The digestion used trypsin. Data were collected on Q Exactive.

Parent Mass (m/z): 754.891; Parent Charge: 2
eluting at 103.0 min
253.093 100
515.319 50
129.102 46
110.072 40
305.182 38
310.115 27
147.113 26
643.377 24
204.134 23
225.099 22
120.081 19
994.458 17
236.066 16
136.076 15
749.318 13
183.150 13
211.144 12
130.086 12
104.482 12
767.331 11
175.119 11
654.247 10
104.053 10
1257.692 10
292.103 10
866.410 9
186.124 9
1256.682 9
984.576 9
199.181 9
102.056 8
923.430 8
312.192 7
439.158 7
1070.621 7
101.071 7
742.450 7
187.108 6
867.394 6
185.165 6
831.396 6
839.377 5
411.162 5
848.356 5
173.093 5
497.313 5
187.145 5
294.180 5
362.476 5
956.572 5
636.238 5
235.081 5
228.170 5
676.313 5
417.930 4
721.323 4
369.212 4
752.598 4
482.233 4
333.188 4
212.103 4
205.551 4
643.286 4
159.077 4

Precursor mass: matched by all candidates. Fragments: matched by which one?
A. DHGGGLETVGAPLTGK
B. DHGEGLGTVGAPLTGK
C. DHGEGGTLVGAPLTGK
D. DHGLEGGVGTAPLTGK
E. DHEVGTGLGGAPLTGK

C, which is DHGEGGTLVGAPLTGK. The b and y ion matches total 13 for A, 15 for B, 17 for C, 9 for D and 10 for E.

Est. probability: 0.99
Peak identities: y1 (147.11), y2 (204.13), y3 (305.18), y5 (515.32), y7 (643.38), y8 (742.45), y10 (956.57), y12 (1070.62), y14 (1256.68), b2 (253.09), b3 (310.12), b4 (439.16), b7 (654.25), b8 (767.33), b9 (866.41), b10 (923.43), b11 (994.46), y1-H2O (129.10), y1-NH3 (130.09), y2-H2O (186.12), y2-NH3 (187.11), y5-H2O (497.31), b2-H2O (235.08), b3-H2O (292.10), b7-H2O (636.24), b8-H2O (749.32), a2 (225.10), a4 (411.16), int GT (159.08), int PL-CO (183.15), int PL (211.14), int PLT-H2O (294.18), int PLT (312.19), int PLTG (369.21), imm E (102.06), imm H (110.07), y14 M+1 (1257.69)